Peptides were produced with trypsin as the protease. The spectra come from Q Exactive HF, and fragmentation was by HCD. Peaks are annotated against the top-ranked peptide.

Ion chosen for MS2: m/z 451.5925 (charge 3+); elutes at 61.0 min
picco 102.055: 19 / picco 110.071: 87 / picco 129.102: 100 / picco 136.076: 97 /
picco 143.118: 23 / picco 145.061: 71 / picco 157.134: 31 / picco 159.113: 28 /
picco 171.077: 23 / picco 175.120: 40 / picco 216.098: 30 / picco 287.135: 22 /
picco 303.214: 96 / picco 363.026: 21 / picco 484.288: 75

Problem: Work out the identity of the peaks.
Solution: 175.120 is y1, 303.214 is y2, 484.288 is y8++, 145.061 is b2, 216.098 is b3, 287.135 is b4

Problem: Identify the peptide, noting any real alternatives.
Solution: SGAAVPNKLPDKR - 0.99

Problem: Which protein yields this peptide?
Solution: Hyccin (CELE_D1069.3, Q6A586), residues 16 to 28.

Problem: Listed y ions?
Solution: y1, y2 and y8.

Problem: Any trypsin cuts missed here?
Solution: 2, C-terminal to K8 and K12.

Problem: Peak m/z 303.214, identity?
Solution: The peak at m/z 303.214 comes from y2, that is, the last 2 residues (KR), charge 1+.